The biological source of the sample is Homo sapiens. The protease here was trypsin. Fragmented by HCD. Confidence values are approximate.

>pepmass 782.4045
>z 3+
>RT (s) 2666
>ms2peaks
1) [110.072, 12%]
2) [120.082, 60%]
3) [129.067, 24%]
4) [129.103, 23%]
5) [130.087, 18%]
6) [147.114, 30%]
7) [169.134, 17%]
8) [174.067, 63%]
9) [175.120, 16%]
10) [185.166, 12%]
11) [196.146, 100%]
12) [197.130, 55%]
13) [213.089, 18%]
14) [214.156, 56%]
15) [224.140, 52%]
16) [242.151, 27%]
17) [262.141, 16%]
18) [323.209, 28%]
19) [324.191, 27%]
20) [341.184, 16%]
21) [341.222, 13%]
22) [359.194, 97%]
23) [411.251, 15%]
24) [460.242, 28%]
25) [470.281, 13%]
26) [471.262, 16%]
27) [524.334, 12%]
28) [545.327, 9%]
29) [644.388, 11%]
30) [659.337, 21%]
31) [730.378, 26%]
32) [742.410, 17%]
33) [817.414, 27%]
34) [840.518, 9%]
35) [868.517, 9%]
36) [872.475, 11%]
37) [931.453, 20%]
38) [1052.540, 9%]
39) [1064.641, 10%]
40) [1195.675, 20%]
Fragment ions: 147.114 = y1, 262.141 = y2, 359.194 = y3, 460.242 = y4, 659.337 = y6, 730.378 = y7, 817.414 = y8, 931.453 = y9, 1052.540 = y18 2+, 242.151 = b2, 341.222 = b3, 129.103 = y1-H2O, 130.087 = y1-NH3, 341.184 = y3-H2O, 224.140 = b2-H2O, 323.209 = b3-H2O, 324.191 = b3-NH3, 470.281 = b4-H2O, 471.262 = b4-NH3, 868.517 = b7-NH3, 1064.641 = b9-NH3, 214.156 = a2, 169.134 = internal PV-CO, 197.130 = internal PV, 213.089 = internal PD, 120.082 = Imm-F
First choice: QIVFLQRPVM(ox)WNSAAQTPDK
Confidence: 90%
Next best: none found
Chemical formula: C105H165N29O30S | Calculated monoisotopic mass: 2344.1998 Da | Precursor mass error: -3.5 ppm | Bonds covered: 10 of 19 | Protein match: Raftlin-2 (RFTN2, Q52LD8) | Protein positions: 393-412 | Protein's organism: Homo sapiens